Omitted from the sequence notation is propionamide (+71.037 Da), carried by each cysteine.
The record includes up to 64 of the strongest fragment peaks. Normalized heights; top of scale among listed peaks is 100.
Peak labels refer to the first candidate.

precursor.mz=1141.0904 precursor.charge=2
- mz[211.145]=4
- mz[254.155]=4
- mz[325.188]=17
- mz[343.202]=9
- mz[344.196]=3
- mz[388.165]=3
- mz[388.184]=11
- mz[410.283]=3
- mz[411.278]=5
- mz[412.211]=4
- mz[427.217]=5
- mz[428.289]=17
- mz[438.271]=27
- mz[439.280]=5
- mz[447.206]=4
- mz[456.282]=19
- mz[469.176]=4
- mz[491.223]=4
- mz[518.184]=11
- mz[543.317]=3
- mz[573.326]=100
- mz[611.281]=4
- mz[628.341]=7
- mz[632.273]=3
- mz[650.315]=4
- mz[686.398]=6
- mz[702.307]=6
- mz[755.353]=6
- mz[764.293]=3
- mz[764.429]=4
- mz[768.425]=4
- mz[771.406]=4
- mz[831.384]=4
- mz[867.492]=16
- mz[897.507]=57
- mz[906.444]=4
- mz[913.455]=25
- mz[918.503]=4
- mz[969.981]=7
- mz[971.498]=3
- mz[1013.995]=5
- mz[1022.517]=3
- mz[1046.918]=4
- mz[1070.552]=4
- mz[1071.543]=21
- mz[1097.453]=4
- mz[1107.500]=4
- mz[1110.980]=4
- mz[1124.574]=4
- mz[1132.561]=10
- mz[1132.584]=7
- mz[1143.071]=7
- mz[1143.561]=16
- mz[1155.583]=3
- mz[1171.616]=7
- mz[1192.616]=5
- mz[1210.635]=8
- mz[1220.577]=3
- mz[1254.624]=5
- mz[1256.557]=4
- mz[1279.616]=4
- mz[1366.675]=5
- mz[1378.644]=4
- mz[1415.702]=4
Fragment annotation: 573.326 y5, 686.398 y6 +I, 897.507 y8 +PN, 1071.543 y9 +C, 913.455 y16²⁺, 969.981 y17²⁺ +L, 343.202 b4, 456.282 b5 +L, 768.425 b8 +PTN, 867.492 b9 +V, 1210.635 b12 +EDV, 325.188 b4-H2O, 438.271 b5-H2O, 1192.616 b12-H2O, 1366.675 b13-H2O, 428.289 a5, 1132.584 parent-NH3²⁺, 211.145 LP internal, 427.217 PSLE internal
Rank 1: AALSLPTNVEDVCPNIPSLEK (90%)
Modified residues: only the fixed ones
Formula: C99H165N25O34S
Calculated mass: 2280.1671 Da
Precursor mass error: -0.4 ppm
Matched intensity: 62%
Protein's organism: Homo sapiens
Neutral mass: 2280.166 Da

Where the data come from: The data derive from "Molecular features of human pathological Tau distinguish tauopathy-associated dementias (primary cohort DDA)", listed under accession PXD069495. Derived from Homo sapiens. Cortex homogenised, sarkosyl-insoluble fraction isolated by ultracentrifugation, FASP trypsin digestion with acrylamide alkylation, C18 desalting; nanoElute C18 90 min gradient on timsTOF Pro in DDA-PASEF mode. Experimental condition: material: cerebral cortex; clinical group: chronic traumatic encephalopathy; extract: sarkosyl-insoluble fraction. Digest: trypsin. MS instrument: timsTOF Pro.